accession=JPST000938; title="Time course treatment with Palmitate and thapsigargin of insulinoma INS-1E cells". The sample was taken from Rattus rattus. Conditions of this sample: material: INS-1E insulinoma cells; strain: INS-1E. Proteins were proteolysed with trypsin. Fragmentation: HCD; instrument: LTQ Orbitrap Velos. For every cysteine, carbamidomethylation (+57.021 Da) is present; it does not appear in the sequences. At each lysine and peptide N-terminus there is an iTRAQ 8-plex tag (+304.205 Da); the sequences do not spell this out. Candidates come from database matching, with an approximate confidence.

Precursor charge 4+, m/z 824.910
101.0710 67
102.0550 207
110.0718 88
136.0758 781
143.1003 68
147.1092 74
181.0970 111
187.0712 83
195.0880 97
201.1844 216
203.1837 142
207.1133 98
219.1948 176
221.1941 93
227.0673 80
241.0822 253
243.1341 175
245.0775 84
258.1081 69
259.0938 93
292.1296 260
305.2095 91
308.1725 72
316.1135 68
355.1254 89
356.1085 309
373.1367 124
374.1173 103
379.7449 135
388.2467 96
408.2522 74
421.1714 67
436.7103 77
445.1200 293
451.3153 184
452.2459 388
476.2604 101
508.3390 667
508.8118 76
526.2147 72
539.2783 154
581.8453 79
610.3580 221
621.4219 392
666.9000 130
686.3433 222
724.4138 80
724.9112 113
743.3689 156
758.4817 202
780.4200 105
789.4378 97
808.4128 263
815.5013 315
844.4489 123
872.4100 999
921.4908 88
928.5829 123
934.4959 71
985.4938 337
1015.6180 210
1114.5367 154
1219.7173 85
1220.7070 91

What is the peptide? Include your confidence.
{"M[Oxidation]SFGEIEEDAYQEDLGFSLGHLGK": "very strong, 99%"}

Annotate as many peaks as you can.
451.3153: y1+, 508.3390: y2+, 621.4219: y3+, 758.4817: y4+, 379.7449: y4++, 815.5013: y5+, 408.2522: y5++, 928.5829: y6+, 1015.6180: y7+, 581.8453: y8++, 1219.7173: y9+, 610.3580: y9++, 666.9000: y10++, 724.4138: y11++, 934.4959: y14++, 452.2459: b1+, 539.2783: b2+, 686.3433: b3+, 743.3689: b4+, 872.4100: b5+, 985.4938: b6+, 1114.5367: b7+, 780.4200: y12-NH3++, 844.4489: y13-NH3++, 808.4128: b5-CH4SO+, 921.4908: b6-CH4SO+, 187.0712: internal GE, 195.0880: internal GH, 227.0673: internal ED-H2O, 241.0822: internal EE-H2O, 243.1341: internal EI, 245.0775: internal ED, 258.1081: internal QE, 259.0938: internal EE, 292.1296: internal YQ, 308.1725: internal LGH, 316.1135: internal EDA, 355.1254: internal QED-H2O, 356.1085: internal EED-H2O, 373.1367: internal QED, 374.1173: internal EED, 421.1714: internal YQE, 101.0710: imm(Q), 102.0550: imm(E), 110.0718: imm(H), 136.0758: imm(Y), 305.2095: tag ion, 724.9112: y11++ isotope, 1220.7070: y9+ isotope

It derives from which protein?
U4/U6 small nuclear ribonucleoprotein Prp31 (Prpf31, A6KS26, Rattus norvegicus), residues 378 to 401.

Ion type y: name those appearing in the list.
y1, y2, y3, y4, y5, y6, y7, y8, y9, y10, y11 and y14.

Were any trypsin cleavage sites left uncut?
It has none.